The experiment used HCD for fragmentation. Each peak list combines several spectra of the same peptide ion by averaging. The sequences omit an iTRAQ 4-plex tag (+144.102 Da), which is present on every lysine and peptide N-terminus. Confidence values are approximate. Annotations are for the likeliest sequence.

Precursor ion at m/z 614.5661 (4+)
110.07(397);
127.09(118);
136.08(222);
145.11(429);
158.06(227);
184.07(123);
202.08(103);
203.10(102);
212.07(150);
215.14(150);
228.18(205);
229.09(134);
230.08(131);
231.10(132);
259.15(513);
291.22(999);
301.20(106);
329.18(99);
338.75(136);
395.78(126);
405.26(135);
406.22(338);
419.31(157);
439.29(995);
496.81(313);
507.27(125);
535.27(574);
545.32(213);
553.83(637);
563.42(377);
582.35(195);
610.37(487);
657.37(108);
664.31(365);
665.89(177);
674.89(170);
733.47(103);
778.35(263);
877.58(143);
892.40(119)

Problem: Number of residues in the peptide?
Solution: 17 residues long.

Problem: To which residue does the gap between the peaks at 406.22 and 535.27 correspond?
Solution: Gap: 129.05 | Match: glutamate (E) | Residue mass: 129.04

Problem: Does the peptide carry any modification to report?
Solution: No, none to report.

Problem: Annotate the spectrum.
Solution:
  291.22 y1
  439.29 y5++
  553.83 y7++
  535.27 b3
  259.15 b1
  610.37 y8++
  145.11 whole tag
  563.42 y2
  664.31 b4
  406.22 b2
  496.81 y6++
  778.35 b5
  545.32 y7-NH3++
  665.89 y9-H2O++
  674.89 y9++
  877.58 y5
  338.75 y3++
  229.09 int(NN)
  231.10 int(TE)
  230.08 int(ND)
  395.78 y4++
  507.27 a3
  184.07 int(SN-H2O)
  892.40 b6
  202.08 int(SN)
  203.10 int(TE-CO)

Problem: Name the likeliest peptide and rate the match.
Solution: NFEENNNTELNDSNIKK, 0.99

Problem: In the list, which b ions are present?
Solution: b1, b2, b3, b4, b5 and b6.